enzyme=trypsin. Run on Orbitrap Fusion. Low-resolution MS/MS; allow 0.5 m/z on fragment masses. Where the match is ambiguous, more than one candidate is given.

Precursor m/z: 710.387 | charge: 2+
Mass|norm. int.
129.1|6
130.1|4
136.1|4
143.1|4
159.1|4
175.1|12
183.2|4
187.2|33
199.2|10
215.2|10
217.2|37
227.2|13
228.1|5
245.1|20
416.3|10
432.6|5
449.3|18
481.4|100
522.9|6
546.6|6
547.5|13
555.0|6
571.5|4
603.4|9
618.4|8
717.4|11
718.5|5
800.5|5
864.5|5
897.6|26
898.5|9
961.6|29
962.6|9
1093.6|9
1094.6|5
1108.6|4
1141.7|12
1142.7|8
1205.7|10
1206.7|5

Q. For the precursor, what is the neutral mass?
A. Applying (m/z − 1.00728) × 2 yields 1418.759 Da.

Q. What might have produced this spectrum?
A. TLPFPM(+15.99)VSDLKR (near certain)

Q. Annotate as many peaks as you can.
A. 175.1 y1 | 187.2 a2 | 215.2 b2 | 416.3 y3 | 432.6 y7²⁺ | 481.4 y8²⁺ | 555.0 y9²⁺ | 603.4 y10²⁺ | 618.4 y5 | 717.4 y6 | 718.5 y6 13C | 864.5 y7 | 961.6 y8 | 962.6 y8 13C | 1108.6 y9 | 1205.7 y10 | 1206.7 y10 13C

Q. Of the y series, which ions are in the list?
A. y1, y3, y5, y6, y7, y8, y9 and y10.